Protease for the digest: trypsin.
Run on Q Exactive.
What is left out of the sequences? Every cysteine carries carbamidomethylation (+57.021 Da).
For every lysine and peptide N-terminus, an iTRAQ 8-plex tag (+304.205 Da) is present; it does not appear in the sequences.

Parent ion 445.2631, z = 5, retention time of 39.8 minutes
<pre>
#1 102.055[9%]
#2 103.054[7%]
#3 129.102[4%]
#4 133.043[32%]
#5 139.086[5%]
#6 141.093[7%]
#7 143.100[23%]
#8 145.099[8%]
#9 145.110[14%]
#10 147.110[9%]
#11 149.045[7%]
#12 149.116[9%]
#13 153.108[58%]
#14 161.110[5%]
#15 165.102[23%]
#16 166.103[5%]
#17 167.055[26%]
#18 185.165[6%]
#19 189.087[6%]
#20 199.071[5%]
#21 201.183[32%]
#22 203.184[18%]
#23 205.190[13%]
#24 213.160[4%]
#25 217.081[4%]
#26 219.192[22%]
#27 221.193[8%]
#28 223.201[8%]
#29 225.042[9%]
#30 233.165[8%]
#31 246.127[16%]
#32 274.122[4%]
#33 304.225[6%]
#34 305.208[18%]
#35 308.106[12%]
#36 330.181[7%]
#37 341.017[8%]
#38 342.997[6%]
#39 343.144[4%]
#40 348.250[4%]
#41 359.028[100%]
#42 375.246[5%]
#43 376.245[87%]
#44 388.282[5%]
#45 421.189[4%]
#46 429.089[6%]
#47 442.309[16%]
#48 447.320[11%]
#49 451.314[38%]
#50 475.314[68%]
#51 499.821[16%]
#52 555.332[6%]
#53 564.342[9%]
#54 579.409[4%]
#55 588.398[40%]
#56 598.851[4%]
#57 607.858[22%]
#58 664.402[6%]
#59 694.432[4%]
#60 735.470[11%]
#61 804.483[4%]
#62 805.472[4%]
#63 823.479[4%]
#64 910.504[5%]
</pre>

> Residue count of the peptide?
Peptide length = 11 residues.

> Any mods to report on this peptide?
None to report.

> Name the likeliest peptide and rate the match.
AVLFCLSEDKK
Match probability: 0.99

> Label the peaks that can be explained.
376.245	b1+
475.314	b2+
588.398	b3+
451.314	y1+
133.043	Imm-C(cam)
607.858	y5++
305.208	cleaved tag
499.821	y3++
442.309	y2++
735.470	b4+
447.320	a2+
564.342	y4++
102.055	Imm-E
555.332	y4-H2O++
664.402	y6++
348.250	a1+
421.189	int(LFC)
598.851	y5-H2O++

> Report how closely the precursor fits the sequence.
With a calculated m/z of 445.2654, the error comes to -5.3 ppm.